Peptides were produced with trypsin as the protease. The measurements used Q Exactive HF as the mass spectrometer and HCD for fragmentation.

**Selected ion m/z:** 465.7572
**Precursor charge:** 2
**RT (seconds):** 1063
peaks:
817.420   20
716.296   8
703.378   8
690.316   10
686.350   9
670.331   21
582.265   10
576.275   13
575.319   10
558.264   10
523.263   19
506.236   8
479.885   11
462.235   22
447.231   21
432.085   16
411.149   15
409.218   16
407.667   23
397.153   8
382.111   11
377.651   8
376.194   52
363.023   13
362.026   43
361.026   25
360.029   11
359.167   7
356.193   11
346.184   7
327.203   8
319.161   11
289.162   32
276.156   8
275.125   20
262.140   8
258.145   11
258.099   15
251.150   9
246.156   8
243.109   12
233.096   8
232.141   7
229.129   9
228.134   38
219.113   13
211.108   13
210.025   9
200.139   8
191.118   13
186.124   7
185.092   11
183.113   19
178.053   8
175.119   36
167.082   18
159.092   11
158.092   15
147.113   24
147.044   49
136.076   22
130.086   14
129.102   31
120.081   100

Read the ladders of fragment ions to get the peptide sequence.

With m/z 465.7572 and charge 2+, the precursor has a neutral mass of 929.500 Da.

Start at 19.018 (water plus a proton) and follow the y series from the C-terminus:
y1 147.113: +128.095 = K
y2 276.156: +129.043 = E
y3 462.235: +186.079 = W
y4 575.319: +113.084 = L/I
y5 703.378: +128.059 = Q
y6 817.420: +114.042 = N
From the end of the y ladder to the whole peptide (MH+): 113.09 = L/I

The b ladder begins at 1.007 (a proton) and is read from the N-terminus:
b2 228.134: +227.127 = maybe A + R, or L/I + N, or Q + V; order not shown
b3 356.193: +128.059 = Q

Matched to LNQLWEK, 929.497 Da calc. The masses do not tell L from I, so that choice is not read from the ladders.

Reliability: 0.99
Explained peaks: y1-H2O at 129.10; y1-NH3 at 130.09; y1 at 147.11; W immonium at 159.09; a2 at 200.14; b2-NH3 at 211.11; b2 at 228.13; y2-H2O at 258.15; y2 at 276.16; b3 at 356.19; y6(2+) at 409.22; y3 at 462.24; y4 at 575.32; y5-NH3 at 686.35; y5 at 703.38; y6 at 817.42